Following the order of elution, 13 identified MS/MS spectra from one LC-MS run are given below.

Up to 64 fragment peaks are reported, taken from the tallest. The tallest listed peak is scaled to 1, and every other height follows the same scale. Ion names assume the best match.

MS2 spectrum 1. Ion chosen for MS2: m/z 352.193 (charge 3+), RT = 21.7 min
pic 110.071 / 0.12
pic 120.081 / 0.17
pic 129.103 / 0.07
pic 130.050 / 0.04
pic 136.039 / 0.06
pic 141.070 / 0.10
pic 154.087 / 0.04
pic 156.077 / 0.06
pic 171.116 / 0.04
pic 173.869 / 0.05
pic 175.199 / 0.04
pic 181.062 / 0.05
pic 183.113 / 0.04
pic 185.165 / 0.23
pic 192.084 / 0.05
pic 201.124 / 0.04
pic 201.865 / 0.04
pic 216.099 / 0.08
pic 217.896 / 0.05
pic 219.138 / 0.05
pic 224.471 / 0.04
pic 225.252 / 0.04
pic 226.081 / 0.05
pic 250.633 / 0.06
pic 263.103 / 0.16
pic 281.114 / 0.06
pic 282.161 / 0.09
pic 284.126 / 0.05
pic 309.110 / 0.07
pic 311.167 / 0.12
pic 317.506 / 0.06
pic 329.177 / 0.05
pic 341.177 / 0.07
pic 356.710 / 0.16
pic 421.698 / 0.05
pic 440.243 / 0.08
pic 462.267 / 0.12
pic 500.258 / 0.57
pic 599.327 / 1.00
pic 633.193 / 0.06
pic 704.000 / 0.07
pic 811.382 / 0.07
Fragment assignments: [(156.077, "y1"), (500.258, "y4"), (250.633, "y4^2"), (599.327, "y5"), (356.710, "y6^2"), (226.081, "b2-H2O"), (216.099, "a2"), (183.113, "int. VT-H2O"), (201.124, "int. VT"), (110.071, "immonium H")]
Peptide: NEVIVTRSH
How sure: 99%
Calculated monoisotopic mass: 1053.5567 Da; Intensity explained: 48%; From protein: Solute carrier family 12 member 4 (SLC12A4, Q9UP95); Residues the ladder does not order: N1-V3, T6-S8

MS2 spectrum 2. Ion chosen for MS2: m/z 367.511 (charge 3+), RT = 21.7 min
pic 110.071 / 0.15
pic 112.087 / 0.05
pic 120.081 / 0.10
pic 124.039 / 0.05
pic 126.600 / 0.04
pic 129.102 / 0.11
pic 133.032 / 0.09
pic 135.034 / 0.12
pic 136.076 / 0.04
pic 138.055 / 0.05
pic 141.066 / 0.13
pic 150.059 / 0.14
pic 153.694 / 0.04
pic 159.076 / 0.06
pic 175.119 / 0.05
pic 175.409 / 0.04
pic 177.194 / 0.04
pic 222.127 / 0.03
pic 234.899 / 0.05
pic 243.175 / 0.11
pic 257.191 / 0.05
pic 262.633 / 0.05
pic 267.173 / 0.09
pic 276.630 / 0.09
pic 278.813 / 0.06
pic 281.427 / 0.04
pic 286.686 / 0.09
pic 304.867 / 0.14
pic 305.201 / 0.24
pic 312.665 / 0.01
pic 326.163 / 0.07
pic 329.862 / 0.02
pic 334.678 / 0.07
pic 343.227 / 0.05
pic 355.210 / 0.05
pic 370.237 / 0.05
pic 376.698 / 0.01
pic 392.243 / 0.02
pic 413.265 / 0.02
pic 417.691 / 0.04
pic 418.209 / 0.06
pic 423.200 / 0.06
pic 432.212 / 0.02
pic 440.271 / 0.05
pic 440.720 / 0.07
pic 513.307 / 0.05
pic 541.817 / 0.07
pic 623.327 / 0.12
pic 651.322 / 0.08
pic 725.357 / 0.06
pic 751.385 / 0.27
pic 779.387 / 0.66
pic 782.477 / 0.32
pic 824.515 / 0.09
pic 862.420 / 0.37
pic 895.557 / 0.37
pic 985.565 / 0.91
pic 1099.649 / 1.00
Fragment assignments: [(150.059, "y1"), (276.630, "b4^2"), (651.322, "b5"), (326.163, "b5^2"), (779.387, "b6"), (440.720, "b7^2"), (862.420, "b7-H2O"), (432.212, "b7-NH3^2"), (623.327, "a5"), (751.385, "a6"), (110.071, "immonium H"), (112.087, "immonium R-NH3")]
Peptide: HEREVQTAM
How sure: 99%
Calculated monoisotopic mass: 1099.5080 Da; Intensity explained: 28%; From protein: PPP2R1A-PPP2R2A-interacting phosphatase regulator 1 (PABIR1, Q96E09); Residues the ladder does not order: H1-E4

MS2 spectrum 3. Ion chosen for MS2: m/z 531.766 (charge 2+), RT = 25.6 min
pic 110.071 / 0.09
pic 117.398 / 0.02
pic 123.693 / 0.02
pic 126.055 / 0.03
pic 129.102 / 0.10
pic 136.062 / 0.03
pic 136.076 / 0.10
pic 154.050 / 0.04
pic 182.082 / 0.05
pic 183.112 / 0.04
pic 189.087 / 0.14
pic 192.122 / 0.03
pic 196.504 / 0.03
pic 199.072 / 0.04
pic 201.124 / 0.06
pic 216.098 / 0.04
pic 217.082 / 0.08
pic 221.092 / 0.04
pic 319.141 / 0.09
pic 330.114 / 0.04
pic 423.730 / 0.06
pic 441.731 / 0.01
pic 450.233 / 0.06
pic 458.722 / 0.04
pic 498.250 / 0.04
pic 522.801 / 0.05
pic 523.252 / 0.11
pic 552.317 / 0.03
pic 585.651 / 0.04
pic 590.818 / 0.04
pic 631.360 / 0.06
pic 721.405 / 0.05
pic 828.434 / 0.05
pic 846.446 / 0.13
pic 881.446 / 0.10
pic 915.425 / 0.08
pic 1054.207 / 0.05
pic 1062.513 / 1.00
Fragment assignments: [(182.082, "y1"), (319.141, "y2"), (631.360, "y5"), (846.446, "y7"), (423.730, "y7^2"), (217.082, "b2"), (881.446, "b8"), (828.434, "y7-H2O"), (199.072, "b2-H2O"), (189.087, "a2"), (523.252, "precursor-NH3^2"), (110.071, "immonium H"), (136.076, "immonium Y")]
Peptide: SESQKLAHY
How sure: 98%
Calculated monoisotopic mass: 1061.5142 Da; Intensity explained: 35%; From protein: Zinc finger protein 346 (ZNF346, Q9UL40); Residues the ladder does not order: S1-E2, S3-Q4, K5-A7

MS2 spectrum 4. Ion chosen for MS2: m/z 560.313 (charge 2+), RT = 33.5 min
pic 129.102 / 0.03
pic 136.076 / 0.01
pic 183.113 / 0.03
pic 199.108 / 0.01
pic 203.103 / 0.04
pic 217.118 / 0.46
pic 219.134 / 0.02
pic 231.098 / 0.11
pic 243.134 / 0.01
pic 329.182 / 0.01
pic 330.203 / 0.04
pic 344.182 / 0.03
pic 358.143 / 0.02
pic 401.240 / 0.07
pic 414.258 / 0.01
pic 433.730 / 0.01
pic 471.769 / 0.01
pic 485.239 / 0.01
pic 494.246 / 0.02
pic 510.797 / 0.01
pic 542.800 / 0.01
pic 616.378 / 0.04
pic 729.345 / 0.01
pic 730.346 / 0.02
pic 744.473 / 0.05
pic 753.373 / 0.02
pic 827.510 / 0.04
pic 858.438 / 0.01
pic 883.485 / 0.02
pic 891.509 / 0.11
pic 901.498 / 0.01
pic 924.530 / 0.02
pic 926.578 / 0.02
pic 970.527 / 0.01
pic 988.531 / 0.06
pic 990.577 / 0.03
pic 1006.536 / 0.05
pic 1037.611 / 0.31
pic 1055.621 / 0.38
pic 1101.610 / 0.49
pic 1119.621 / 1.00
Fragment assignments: [(219.134, "y2"), (616.378, "y5"), (744.473, "y6"), (891.509, "y7"), (990.577, "y8"), (901.498, "b7"), (988.531, "b8"), (329.182, "y3-H2O"), (827.510, "y7-CH4SO"), (926.578, "y8-CH4SO"), (358.143, "b3-H2O"), (883.485, "b7-H2O"), (924.530, "b8-CH4SO"), (1119.621, "precursor")]
Peptide: EVM[Oxidation]KRIQSL
How sure: 90%
Calculated monoisotopic mass: 1118.6118 Da; Intensity explained: 39%; From protein: Ubiquitin carboxyl-terminal hydrolase 7 (USP7, Q93009); Residues the ladder does not order: R5-Q7

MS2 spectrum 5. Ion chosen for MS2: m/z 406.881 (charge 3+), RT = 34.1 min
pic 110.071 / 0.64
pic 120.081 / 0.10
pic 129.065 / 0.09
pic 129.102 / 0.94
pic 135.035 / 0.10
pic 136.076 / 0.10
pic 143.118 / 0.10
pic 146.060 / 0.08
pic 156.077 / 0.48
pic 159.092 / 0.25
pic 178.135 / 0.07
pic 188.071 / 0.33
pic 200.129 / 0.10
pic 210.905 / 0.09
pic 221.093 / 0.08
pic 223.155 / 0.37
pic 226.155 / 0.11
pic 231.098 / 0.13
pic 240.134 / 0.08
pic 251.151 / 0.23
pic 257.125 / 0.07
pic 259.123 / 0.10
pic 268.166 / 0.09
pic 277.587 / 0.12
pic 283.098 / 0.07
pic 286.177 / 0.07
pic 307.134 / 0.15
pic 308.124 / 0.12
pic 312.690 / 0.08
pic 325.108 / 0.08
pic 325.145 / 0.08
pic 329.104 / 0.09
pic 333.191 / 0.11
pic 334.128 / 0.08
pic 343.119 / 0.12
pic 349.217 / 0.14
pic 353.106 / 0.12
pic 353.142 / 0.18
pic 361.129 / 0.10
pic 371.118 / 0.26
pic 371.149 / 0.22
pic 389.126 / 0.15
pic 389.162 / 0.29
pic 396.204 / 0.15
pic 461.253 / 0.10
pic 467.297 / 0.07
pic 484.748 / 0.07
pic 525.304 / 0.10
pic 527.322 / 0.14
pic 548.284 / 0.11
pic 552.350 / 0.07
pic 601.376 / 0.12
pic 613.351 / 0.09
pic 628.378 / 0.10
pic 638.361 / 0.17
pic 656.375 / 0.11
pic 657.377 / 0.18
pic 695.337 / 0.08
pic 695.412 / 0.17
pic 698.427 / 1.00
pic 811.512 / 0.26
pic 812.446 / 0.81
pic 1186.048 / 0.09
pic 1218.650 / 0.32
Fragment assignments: [(333.191, "y2"), (461.253, "y4"), (548.284, "y5"), (484.748, "y8^2"), (251.151, "b2"), (396.204, "b3-H2O"), (223.155, "a2"), (110.071, "immonium H"), (136.076, "immonium Y"), (159.092, "immonium W")]
Peptide: HIYEKSGAKW
How sure: 90%
Calculated monoisotopic mass: 1217.6193 Da; Intensity explained: 18%; From protein: Actin-related protein 2/3 complex subunit 1B (ARPC1B, O15143); Residues the ladder does not order: H1-I2, Y3-K5, G7-A8, K9-W10

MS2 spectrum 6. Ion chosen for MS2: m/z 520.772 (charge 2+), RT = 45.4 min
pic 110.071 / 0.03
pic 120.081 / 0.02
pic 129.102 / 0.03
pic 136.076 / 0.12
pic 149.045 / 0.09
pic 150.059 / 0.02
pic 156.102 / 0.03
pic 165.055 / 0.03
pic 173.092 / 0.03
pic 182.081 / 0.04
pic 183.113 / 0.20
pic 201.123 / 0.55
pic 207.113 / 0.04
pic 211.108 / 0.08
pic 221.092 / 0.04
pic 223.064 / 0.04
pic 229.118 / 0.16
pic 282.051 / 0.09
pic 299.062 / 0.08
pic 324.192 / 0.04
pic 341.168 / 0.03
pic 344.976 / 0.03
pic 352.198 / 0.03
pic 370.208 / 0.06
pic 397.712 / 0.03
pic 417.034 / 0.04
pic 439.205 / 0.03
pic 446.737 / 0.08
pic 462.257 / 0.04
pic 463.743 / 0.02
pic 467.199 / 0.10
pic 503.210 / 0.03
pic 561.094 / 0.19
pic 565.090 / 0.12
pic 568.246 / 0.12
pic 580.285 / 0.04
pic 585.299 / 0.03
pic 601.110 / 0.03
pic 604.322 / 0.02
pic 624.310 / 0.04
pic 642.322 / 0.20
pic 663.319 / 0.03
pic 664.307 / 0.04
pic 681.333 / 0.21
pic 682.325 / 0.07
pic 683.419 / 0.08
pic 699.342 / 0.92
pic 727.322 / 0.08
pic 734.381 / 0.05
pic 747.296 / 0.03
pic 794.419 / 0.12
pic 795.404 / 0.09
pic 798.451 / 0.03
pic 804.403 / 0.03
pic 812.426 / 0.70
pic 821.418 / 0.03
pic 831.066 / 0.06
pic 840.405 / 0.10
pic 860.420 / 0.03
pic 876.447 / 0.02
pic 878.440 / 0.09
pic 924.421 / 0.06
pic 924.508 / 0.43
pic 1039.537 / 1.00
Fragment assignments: [(370.208, "y3"), (585.299, "y5"), (642.322, "y6"), (699.342, "y7"), (812.426, "y8"), (229.118, "b2"), (352.198, "y3-H2O"), (624.310, "y6-H2O"), (681.333, "y7-H2O"), (341.168, "y7-H2O^2"), (794.419, "y8-H2O"), (795.404, "y8-NH3"), (397.712, "y8-H2O^2"), (211.108, "b2-H2O"), (324.192, "b3-H2O"), (201.123, "a2"), (110.071, "immonium H")]
Peptide: EVIGGTNHTL
How sure: 99%
Calculated monoisotopic mass: 1039.5298 Da; Intensity explained: 45%; From protein: NFX1-type zinc finger-containing protein 1 (ZNFX1, Q9P2E3); Residues the ladder does not order: E1-V2, T6-N7, H8-L10

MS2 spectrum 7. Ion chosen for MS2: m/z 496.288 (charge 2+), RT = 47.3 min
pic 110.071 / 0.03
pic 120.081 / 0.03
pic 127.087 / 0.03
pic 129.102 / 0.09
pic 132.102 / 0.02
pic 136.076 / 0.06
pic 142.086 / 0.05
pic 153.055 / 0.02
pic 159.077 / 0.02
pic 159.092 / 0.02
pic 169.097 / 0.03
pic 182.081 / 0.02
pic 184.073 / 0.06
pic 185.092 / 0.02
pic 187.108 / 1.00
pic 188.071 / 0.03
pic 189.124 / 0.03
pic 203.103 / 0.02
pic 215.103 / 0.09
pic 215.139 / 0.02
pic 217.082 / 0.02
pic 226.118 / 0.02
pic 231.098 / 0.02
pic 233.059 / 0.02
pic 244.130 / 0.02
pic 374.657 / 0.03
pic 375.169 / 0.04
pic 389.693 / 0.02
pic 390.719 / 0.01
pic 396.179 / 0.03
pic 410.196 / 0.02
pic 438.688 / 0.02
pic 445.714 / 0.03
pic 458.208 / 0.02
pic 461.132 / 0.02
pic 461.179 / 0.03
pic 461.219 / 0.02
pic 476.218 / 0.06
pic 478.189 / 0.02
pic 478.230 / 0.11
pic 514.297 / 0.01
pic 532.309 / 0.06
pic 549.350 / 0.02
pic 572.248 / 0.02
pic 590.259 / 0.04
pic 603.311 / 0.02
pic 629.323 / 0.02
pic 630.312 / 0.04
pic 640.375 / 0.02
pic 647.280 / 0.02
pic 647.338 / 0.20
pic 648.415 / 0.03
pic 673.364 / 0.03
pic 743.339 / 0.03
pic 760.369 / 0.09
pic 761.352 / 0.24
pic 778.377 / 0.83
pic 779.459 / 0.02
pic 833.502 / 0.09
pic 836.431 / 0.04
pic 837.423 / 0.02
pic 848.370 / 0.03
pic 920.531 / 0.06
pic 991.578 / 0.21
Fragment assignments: [(549.350, "y4"), (648.415, "y5"), (833.502, "y7"), (920.531, "y8"), (159.077, "b2"), (120.081, "immonium F")]
Peptide: ASGQVVRKF
How sure: 90%
Calculated monoisotopic mass: 990.5611 Da; Intensity explained: 5%; From protein: WD repeat domain-containing protein 83 (WDR83, Q9BRX9); Residues the ladder does not order: G3-Q4, V6-F9

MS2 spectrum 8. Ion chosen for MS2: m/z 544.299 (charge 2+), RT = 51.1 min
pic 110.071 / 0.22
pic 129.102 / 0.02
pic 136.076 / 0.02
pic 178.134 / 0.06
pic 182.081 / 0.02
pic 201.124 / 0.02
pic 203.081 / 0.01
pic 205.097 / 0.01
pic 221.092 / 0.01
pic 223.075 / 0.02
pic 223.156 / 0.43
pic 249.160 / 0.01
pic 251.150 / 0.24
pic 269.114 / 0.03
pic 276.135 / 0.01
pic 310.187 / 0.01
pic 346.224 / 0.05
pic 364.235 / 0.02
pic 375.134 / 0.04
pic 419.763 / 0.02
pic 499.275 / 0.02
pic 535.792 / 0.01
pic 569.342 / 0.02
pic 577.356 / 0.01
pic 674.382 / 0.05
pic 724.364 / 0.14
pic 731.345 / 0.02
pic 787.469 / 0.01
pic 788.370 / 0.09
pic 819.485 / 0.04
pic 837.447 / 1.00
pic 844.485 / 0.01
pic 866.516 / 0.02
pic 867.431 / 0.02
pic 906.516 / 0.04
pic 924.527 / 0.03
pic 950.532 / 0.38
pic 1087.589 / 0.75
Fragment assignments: [(182.081, "y1"), (269.114, "y2"), (724.364, "y6"), (837.447, "y7"), (950.532, "y8"), (251.150, "b2"), (364.235, "b3"), (577.356, "b5"), (819.485, "b7"), (906.516, "b8"), (346.224, "b3-H2O"), (223.156, "a2"), (1087.589, "precursor"), (110.071, "immonium H"), (136.076, "immonium Y")]
Peptide: HIIGRIESY
How sure: 99%
Calculated monoisotopic mass: 1086.5822 Da; Intensity explained: 86%; From protein: Repressor of RNA polymerase III transcription MAF1 homolog (MAF1, Q9H063); Residues the ladder does not order: G4-R5, I6-E7

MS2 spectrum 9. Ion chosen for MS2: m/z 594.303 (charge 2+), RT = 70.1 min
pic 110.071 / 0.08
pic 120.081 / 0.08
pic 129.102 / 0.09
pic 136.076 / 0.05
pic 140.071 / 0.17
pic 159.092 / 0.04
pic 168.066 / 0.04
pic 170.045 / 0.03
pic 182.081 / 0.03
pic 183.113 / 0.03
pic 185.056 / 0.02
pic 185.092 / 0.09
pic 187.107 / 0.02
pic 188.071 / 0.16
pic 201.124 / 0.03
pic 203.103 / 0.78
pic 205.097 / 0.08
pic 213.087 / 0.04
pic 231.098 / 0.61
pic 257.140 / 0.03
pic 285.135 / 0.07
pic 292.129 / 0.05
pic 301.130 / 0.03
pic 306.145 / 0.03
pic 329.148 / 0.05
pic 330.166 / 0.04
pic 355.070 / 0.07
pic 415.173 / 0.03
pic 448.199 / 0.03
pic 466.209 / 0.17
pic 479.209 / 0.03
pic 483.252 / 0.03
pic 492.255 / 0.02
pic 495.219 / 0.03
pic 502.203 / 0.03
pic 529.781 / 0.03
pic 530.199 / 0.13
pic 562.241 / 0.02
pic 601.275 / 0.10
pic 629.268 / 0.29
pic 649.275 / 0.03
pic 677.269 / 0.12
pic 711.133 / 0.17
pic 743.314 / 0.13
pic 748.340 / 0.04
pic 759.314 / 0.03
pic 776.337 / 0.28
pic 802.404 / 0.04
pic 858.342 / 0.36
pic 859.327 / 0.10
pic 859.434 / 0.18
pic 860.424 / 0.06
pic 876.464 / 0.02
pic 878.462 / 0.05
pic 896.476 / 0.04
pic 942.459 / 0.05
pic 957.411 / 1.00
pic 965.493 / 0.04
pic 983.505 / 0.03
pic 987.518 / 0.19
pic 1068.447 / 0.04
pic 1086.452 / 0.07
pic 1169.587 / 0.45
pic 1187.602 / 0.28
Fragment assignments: [(205.097, "y1"), (292.129, "y2"), (802.404, "y6"), (987.518, "y8"), (529.781, "y9^2"), (483.252, "b5"), (896.476, "b8"), (983.505, "b9"), (492.255, "b9^2"), (878.462, "b8-H2O"), (965.493, "b9-H2O"), (1187.602, "precursor"), (159.092, "immonium W")]
Peptide: EAKGPRWASW
How sure: 90%
Calculated monoisotopic mass: 1186.5883 Da; Intensity explained: 12%; From protein: Stromal membrane-associated protein 1 (SMAP1, Q8IYB5); Residues the ladder does not order: K3-G4, R6-A8
Likely interfering peptide: TEVDNYHFY, charge 2, m/z 594.25; its peaks: y1 182.081, b2 231.098, y2 329.148, b3 330.166, y3 466.209, y4 629.268, y5 743.314, y6 858.342, y7 957.411, y8 1086.452

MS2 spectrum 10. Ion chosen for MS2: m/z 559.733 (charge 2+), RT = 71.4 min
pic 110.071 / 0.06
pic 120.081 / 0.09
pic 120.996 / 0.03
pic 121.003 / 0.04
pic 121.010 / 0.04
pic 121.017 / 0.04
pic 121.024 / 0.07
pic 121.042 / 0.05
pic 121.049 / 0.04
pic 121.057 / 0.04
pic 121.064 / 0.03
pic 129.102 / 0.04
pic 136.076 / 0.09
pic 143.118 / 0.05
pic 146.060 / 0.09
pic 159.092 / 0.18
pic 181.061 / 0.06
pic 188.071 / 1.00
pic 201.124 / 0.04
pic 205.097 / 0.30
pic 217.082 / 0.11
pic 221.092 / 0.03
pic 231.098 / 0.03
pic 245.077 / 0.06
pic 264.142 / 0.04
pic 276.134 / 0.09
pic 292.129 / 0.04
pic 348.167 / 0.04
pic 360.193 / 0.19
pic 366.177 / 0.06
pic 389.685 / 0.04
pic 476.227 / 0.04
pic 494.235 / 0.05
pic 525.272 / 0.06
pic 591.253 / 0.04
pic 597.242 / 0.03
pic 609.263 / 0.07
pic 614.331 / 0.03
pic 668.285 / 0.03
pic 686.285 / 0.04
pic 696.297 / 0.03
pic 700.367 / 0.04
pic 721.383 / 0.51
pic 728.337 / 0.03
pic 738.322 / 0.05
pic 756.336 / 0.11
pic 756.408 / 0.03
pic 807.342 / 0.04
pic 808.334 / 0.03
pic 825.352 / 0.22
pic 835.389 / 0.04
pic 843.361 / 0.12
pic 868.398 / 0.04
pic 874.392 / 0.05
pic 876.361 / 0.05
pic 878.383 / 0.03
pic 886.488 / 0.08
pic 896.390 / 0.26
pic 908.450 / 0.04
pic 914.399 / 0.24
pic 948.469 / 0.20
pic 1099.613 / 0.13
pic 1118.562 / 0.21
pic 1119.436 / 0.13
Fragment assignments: [(205.097, "y1"), (292.129, "y2"), (874.392, "y7"), (245.077, "b2"), (696.297, "b6"), (217.082, "a2"), (110.071, "immonium H"), (159.092, "immonium W")]
Peptide: DENTVHMSW
How sure: 90%
Calculated monoisotopic mass: 1117.4499 Da; Intensity explained: 13%; From protein: Collagen alpha-1(XII) chain (COL12A1, Q99715); Residues the ladder does not order: D1-E2, N3-H6

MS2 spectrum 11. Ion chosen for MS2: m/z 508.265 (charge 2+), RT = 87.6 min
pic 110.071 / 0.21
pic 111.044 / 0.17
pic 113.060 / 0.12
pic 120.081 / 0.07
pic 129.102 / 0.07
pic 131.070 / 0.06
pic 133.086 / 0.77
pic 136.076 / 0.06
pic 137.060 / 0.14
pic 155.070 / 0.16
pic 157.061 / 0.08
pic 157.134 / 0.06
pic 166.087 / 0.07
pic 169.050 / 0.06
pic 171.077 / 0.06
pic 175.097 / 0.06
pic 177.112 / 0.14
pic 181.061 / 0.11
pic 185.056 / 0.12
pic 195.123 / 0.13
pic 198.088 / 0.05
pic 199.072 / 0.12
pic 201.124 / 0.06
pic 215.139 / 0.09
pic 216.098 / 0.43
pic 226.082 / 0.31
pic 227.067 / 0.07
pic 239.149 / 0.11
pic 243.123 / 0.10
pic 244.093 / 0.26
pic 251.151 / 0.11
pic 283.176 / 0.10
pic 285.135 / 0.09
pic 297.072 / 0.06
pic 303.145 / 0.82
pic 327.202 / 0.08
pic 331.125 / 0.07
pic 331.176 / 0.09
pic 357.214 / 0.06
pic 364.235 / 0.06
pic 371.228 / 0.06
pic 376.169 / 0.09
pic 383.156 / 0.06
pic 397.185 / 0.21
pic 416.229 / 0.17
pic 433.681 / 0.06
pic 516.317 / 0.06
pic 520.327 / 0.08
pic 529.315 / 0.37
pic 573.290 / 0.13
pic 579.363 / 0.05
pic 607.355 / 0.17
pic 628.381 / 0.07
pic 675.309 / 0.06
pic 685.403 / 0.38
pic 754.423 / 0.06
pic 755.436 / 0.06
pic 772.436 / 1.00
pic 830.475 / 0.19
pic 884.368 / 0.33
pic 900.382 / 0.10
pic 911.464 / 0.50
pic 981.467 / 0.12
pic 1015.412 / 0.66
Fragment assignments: [(166.087, "y1"), (303.145, "y2"), (416.229, "y3"), (529.315, "y4"), (628.381, "y5"), (685.403, "y6"), (772.436, "y7"), (244.093, "b2"), (331.125, "b3"), (285.135, "y2-H2O"), (754.423, "y7-H2O"), (226.082, "b2-H2O"), (227.067, "b2-NH3"), (216.098, "a2"), (251.151, "int. LH"), (357.214, "int. SGVL"), (364.235, "int. LLH"), (110.071, "immonium H"), (120.081, "immonium F")]
Peptide: NESGVLLHF
How sure: 99%
Calculated monoisotopic mass: 1014.5134 Da; Intensity explained: 43%; From protein: Leucine-rich repeat serine/threonine-protein kinase 2 (LRRK2, Q5S007); Residues the ladder does not order: N1-E2

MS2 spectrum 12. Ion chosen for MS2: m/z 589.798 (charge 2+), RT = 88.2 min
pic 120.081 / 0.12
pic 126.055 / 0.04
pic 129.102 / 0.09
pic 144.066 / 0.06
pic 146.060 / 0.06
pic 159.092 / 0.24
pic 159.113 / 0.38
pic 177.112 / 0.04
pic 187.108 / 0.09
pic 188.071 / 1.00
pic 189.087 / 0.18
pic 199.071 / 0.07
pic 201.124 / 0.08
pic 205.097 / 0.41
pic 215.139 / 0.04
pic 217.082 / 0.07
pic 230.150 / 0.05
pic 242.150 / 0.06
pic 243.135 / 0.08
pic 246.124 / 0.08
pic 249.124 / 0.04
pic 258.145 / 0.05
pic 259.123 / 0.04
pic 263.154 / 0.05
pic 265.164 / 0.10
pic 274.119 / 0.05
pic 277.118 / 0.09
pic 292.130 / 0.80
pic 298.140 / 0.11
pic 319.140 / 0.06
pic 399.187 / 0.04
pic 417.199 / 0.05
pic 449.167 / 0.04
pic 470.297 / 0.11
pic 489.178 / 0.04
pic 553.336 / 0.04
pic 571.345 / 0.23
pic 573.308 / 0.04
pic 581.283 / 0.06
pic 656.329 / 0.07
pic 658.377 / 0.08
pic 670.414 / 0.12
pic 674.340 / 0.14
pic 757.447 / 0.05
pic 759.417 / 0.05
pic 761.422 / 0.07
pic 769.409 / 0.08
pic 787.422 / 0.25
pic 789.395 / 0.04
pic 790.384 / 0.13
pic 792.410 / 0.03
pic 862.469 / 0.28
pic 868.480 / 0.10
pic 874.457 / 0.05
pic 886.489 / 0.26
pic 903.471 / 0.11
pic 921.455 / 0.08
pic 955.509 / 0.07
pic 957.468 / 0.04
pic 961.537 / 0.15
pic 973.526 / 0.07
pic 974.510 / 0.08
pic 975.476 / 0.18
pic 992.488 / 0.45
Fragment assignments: [(205.097, "y1"), (319.140, "y2"), (792.410, "y6"), (921.455, "y7"), (992.488, "y8"), (187.108, "b2"), (258.145, "b3"), (957.468, "b9-NH3"), (159.113, "a2"), (230.150, "a3"), (581.283, "precursor-NH3^2"), (159.092, "immonium W")]
Peptide: SVAEKMLTNW
How sure: 99%
Calculated monoisotopic mass: 1177.5801 Da; Intensity explained: 23%; Residues the ladder does not order: S1-V2, K5-T8
Likely interfering peptide: DTVTKELVSW, charge 2, m/z 589.31; its peaks: b2 217.082, y2 292.130, b4 417.199, b6 674.340, y6 761.422, b7 787.422, y7 862.469, b8 886.489, y8 961.537, b9 973.526

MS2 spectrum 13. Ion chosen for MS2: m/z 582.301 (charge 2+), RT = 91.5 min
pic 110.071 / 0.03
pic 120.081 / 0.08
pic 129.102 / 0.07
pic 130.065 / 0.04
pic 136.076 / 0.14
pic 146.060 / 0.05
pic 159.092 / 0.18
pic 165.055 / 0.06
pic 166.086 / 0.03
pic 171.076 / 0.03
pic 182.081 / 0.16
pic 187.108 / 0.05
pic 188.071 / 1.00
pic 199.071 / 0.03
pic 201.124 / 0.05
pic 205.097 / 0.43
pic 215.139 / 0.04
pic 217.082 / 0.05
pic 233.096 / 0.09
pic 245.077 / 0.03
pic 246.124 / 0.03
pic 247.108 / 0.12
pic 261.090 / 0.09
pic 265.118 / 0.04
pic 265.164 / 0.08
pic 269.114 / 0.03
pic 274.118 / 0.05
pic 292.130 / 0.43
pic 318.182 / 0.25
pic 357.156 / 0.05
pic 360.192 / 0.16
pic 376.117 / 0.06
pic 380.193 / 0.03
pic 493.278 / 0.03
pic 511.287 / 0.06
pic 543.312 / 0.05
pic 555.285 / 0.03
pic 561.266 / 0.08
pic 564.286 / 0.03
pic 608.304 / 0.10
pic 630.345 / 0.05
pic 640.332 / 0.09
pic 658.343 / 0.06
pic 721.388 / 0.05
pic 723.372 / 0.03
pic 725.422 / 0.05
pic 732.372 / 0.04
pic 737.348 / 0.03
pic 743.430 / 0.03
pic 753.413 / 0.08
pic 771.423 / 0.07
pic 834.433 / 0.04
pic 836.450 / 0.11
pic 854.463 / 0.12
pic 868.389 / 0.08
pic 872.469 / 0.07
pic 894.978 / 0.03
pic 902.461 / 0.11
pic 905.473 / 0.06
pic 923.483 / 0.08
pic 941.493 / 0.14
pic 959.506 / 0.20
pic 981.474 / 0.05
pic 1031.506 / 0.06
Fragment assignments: [(205.097, "y1"), (292.130, "y2"), (834.433, "y7"), (217.082, "b2"), (658.343, "b6"), (771.423, "b7"), (872.469, "b8"), (959.506, "b9"), (274.118, "y2-H2O"), (199.071, "b2-H2O"), (511.287, "b5-H2O"), (640.332, "b6-H2O"), (753.413, "b7-H2O"), (854.463, "b8-H2O"), (941.493, "b9-H2O"), (630.345, "a6"), (743.430, "a7"), (159.092, "immonium W")]
Peptide: ESLKAELTSW
How sure: 99%
Calculated monoisotopic mass: 1162.5870 Da; Intensity explained: 35%; From protein: Probable ATP-dependent RNA helicase DDX60 (DDX60, Q8IY21); Residues the ladder does not order: E1-S2, K4-E6
Likely interfering peptide: MEDLIHEIY, charge 2, m/z 581.78; its peaks: y1 182.081, b2 261.090, b3 376.117, y4 561.266, b7 868.389, y7 902.461, b8 981.474, y8 1031.506

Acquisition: Organism: Homo sapiens. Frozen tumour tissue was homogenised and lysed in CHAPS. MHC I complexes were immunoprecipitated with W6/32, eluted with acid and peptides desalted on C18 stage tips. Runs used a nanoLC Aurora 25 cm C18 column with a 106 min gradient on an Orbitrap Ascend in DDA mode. The sample: material: primary tumor tissue (large intestine); clinical group: colorectal adenocarcinoma; extract: HLA class I peptides (W6/32 immunoprecipitation). The samples were not digested with a protease. Tandem mass spectra were obtained on Orbitrap Ascend.